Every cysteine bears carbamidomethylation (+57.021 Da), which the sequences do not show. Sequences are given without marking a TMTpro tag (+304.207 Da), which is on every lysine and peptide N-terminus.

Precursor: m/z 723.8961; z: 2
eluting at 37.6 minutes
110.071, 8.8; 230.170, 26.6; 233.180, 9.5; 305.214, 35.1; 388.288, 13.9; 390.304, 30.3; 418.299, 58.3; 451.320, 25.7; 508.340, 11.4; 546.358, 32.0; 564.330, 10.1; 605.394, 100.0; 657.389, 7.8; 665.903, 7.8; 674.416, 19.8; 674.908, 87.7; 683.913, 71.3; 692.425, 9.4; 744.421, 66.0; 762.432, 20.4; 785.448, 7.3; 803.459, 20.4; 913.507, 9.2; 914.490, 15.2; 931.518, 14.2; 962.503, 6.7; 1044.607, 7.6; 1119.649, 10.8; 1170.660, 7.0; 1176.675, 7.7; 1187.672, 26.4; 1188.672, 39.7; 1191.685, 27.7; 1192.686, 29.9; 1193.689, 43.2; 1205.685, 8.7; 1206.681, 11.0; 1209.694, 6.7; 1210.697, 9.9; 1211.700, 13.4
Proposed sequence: IQES(ph)PGK (high)
Error: +0.0 ppm | Explained intensity: 52% | Bonds covered: 5 of 6 | From protein: DNA replication licensing factor MCM2 (MCM2, P49736) | Precursor neutral mass: 1445.778 Da
Fragment annotation: y1 +K 451.320, y2 +G 508.340, y3 +P 605.394, b1 +I 418.299, b2 +Q 546.358, y4-H3PO4 674.416, y5-H3PO4 803.459, y6-H3PO4 931.518, b3-H2O 657.389, b4-H3PO4 744.421, a1 390.304, precursor-H3PO4^2 674.908, tag ion 305.214

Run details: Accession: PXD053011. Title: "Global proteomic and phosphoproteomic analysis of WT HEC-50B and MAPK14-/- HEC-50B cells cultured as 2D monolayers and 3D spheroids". The sample was prepared from Homo sapiens. Proteolytic enzyme: trypsin. Note that the data were acquired on Orbitrap Exploris 480 with HCD fragmentation.